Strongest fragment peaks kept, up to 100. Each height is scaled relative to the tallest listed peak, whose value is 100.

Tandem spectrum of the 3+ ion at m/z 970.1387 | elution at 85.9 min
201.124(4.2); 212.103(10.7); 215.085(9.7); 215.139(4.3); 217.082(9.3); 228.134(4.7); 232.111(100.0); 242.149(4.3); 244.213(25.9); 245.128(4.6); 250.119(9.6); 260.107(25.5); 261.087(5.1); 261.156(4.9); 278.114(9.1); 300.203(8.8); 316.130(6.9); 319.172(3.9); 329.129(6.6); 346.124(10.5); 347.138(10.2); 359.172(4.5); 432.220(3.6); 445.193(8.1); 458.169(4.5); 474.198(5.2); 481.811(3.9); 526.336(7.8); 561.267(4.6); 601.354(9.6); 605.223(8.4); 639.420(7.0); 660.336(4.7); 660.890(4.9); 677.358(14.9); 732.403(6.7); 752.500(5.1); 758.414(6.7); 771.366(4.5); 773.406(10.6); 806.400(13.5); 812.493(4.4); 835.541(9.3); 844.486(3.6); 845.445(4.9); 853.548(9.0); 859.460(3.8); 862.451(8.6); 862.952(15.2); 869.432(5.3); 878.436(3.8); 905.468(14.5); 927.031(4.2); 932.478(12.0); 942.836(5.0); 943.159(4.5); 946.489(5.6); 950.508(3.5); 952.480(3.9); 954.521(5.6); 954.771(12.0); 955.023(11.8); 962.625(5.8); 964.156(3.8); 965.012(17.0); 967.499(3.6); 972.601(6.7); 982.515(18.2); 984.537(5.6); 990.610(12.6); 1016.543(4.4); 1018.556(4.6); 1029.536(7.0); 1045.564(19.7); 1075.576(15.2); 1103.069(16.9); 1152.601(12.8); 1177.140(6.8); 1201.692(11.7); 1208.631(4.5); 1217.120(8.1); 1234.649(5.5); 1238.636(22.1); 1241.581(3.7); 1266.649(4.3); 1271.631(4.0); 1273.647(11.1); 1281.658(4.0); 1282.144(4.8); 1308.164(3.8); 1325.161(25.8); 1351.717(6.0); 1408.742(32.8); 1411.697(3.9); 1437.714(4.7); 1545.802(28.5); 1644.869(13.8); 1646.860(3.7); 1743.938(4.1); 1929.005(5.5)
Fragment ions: int(SL) at 201.124; int(SE) at 217.082; int(QV) at 228.134; a2 at 232.111; b2 at 260.107; y3 at 319.172; b3-H2O at 329.129; int(SEE) at 346.124; b3 at 347.138; int(VSEE) at 445.193; b4-H2O at 458.169; b5 at 605.223; y7-NH3 at 660.336; y7 at 677.358; y15++ at 773.406; y8 at 806.400; y9 at 905.468; y19++ at 965.012; y10 at 1018.556; y20++ at 1029.536; y11 at 1075.576; y21++ at 1103.069; y22++ at 1152.601; y23++ at 1217.120; y12 at 1238.636; y25++ at 1325.161; y13 at 1351.717; y14 at 1408.742; y15 at 1545.802; y16 at 1644.869; y17 at 1743.938; y19 at 1929.005
Putative IDs:
* C(cam)VSEEVFEGQVVHGIYGIVEGTSLSGR | 90%
PTMs: carbamidomethylation on C1
Formula: C126H198N34O43S
Calculated monoisotopic mass: 2907.4073 Da
Precursor error: -4.5 ppm
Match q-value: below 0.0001
Residues the ladder does not order: C1-V2, G9-Q10, G21-L24, S25-R27

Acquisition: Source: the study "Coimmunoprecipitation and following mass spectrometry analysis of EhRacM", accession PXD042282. The sample is from Entamoeba histolytica HM-1:IMSS. Sample details: strain: HM-1:IMSS; material: trophozoites; genotype: empty vector (pEhEx-HA mock); treatment: DSP crosslinking; medium: BIS medium; extract: anti-HA co-immunoprecipitation eluate. The protease here was trypsin. Recorded on Orbitrap Fusion Lumos.